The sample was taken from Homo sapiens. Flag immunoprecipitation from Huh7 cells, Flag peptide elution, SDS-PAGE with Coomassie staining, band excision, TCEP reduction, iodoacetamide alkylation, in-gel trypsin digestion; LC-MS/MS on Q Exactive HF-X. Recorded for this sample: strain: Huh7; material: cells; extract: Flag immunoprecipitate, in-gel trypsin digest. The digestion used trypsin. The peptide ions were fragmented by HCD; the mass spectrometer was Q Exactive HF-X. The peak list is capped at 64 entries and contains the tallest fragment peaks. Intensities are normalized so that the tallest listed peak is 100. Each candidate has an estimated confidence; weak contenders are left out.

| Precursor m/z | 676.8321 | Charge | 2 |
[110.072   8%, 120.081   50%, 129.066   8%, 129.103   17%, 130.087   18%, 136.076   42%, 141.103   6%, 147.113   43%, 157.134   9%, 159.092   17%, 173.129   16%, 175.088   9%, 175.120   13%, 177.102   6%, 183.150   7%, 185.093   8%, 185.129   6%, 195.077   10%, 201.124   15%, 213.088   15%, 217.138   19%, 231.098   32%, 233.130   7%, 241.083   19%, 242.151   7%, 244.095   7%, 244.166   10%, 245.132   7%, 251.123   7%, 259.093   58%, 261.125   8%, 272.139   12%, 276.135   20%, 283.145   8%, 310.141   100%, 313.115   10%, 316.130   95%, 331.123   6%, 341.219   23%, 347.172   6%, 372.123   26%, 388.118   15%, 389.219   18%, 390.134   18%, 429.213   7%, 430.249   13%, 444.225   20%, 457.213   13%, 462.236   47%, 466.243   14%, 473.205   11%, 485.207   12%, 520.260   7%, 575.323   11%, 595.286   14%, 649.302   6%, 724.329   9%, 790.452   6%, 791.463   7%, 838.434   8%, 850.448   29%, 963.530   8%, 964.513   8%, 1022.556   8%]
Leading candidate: EEMIFQIPW(+31.99)K
Confidence: 90%
PTMs: dioxidation on W9
Formula: C63H93N13O18S
Backbone bonds with an ion: 6 of 9
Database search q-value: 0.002
Protein's organism: Homo sapiens
Residues the ladder does not order: F5-Q6, P8-W9
Peak annotations: 120.081: imm(F), 129.103: y1-H2O, 130.087: y1-NH3, 147.113: y1, 159.092: imm(W), 231.098: a2, 241.083: b2-H2O, 259.093: b2, 347.172: y2-H2O, 372.123: b3-H2O, 389.219: int IFQ, 390.134: b3, 429.213: int IPW(+31.99), 444.225: y3-H2O, 462.236: y3, 485.207: b4-H2O, 520.260: int MIFQ, 575.323: y4, 850.448: y6, 963.530: y7